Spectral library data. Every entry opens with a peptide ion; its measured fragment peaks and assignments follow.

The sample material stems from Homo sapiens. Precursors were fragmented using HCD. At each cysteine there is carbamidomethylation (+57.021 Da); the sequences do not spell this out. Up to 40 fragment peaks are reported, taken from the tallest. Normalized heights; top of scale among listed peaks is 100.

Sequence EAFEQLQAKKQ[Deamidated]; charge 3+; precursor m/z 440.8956
844.483 <8> y7+,
716.427 <20> y6+,
603.344 <18> y5+,
586.320 <10> y5-NH3+,
585.336 <6>,
560.803 <19> y9++,
542.791 <9>,
487.267 <21> y8++,
478.263 <49> y8-H2O++,
475.286 <24> y4+,
469.748 <14>,
423.256 <6>,
422.746 <12> y7++,
414.234 <30> y7-NH3++,
413.741 <19>,
405.242 <5>,
405.178 <6> FEQ internal,
404.248 <8> y3+,
374.203 <14> y9+++,
368.531 <6>,
367.234 <7>,
358.719 <11> y6++,
353.180 <9>,
299.008 <8>,
284.007 <5>,
277.117 <14> FE internal,
276.154 <7> y2+,
258.144 <7> y2-H2O+,
258.108 <6> EQ internal,
249.123 <16> FE-CO internal,
242.149 <6> QL internal,
240.097 <10> EQ-H2O internal,
183.076 <11> b2-H2O+,
173.092 <11> a2+,
155.081 <24>,
147.112 <9>,
130.086 <7>,
129.102 <15>,
129.065 <5>,
120.081 <100> immonium F
Certainty: 99%

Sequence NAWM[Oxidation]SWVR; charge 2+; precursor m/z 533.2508
961.436 <25>,
897.435 <10>,
880.411 <47> y6+,
816.414 <40> y6-CH4SO+,
694.333 <60> y5+,
630.336 <35> y5-CH4SO+,
547.298 <60> y4+,
460.267 <14> y3+,
440.710 <18> y6++,
372.166 <23> b3+,
288.138 <13>,
274.186 <13> y2+,
260.142 <10>,
253.097 <14>,
246.180 <14>,
186.087 <43> b2+,
175.119 <46> y1+,
171.113 <11>,
170.059 <14>,
159.110 <9>,
159.091 <100> immonium W,
158.092 <97> a2+,
147.113 <18>,
143.118 <25>,
141.066 <34>,
136.076 <25>,
132.081 <10>,
130.086 <10>,
130.065 <20>,
129.102 <23>,
120.081 <57>,
113.071 <9>,
110.072 <33>,
101.071 <9>,
88.040 <69>,
87.056 <20> a1+,
86.097 <63>,
84.081 <15>,
84.045 <14>,
74.061 <10>
Certainty: 99%